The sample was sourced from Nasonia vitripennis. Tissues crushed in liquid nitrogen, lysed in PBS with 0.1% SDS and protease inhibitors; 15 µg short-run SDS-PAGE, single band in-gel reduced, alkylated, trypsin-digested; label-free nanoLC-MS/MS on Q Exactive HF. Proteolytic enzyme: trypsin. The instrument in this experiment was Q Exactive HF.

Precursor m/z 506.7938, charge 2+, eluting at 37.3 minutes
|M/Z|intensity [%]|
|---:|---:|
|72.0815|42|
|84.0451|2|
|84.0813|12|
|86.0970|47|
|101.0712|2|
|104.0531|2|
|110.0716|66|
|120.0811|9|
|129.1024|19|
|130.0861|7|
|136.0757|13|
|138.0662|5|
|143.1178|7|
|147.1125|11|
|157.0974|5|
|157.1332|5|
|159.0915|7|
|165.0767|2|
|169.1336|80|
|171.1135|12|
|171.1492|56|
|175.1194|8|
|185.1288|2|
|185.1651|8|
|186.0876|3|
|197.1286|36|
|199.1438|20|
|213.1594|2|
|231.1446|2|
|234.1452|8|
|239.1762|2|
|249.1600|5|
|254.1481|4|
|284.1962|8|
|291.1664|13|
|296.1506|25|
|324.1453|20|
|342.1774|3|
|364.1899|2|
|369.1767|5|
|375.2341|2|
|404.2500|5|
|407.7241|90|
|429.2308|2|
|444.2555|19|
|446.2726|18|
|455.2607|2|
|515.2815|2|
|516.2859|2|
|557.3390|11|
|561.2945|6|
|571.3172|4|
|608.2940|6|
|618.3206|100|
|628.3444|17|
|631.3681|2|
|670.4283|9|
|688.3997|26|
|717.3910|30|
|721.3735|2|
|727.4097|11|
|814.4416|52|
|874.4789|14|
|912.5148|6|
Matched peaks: y1 175.1194, y3 375.2341, y4 446.2726, y5 561.2945, y6 618.3206, y7 717.3910, y8 814.4416, y8++ 407.7241, b2 199.1438, a2 171.1492, VG-CO internal 129.1024, VG internal 157.0974, VP-CO internal 169.1336, VP internal 197.1286, PVG internal 254.1481, PVGD internal 369.1767, Imm-V 72.0815, Imm-L/I 86.0970
Ranked matches:
#1 VVPVGDASLR - near certain, 99%
Calculated monoisotopic mass: 1011.5713 Da | Explained intensity: 61% | Cleavages seen: 7 of 9 | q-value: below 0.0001 | Residues the ladder does not order: S8-L9
Likely interfering peptide: HWGGGLLGSK, charge 2, m/z 506.27; its peaks: y1 147.1125, y2 234.1452, y3 291.1664, b2 324.1453, y4 404.2500, b6 608.2940, y8 688.3997, b7 721.3735, y9 874.4789